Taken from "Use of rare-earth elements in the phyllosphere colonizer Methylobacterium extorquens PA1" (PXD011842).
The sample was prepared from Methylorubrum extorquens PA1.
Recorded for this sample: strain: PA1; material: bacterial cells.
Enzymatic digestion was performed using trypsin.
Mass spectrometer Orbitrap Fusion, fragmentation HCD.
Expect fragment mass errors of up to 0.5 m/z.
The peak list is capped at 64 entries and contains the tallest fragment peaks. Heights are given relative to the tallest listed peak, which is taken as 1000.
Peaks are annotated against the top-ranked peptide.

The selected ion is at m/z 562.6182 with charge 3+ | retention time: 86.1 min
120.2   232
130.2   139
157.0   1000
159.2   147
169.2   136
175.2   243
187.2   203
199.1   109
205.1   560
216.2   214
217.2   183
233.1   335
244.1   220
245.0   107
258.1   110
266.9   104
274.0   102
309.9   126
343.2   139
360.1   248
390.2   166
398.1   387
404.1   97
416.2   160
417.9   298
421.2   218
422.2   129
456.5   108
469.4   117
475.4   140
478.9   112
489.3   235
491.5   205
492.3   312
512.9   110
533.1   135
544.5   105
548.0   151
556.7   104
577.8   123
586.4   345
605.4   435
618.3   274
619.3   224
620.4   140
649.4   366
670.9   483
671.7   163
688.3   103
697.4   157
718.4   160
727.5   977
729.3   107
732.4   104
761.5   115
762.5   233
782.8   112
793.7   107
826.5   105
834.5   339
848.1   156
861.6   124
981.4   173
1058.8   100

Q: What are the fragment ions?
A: 244.1: y2, 398.1: y4, 469.4: y5, 697.4: y7, 834.5: y8, 981.4: y9, 491.5: y9²⁺, 548.0: y10²⁺, 605.4: y11²⁺, 404.1: y11³⁺, 670.9: y12²⁺, 727.5: y13²⁺, 233.1: b2, 761.5: b14-H2O²⁺, 205.1: a2, 417.9: y8²⁺ or b7-H2O²⁺, 556.7: prec-H2O³⁺, 120.2: imm. F

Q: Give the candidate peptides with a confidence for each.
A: TMLMDLFHEVAPGPK
Reliability: confident

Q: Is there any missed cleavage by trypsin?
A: No missed sites.

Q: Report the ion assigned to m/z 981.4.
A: m/z 981.4 is due to y9, that is, the last 9 residues (FHEVAPGPK), charge 1+.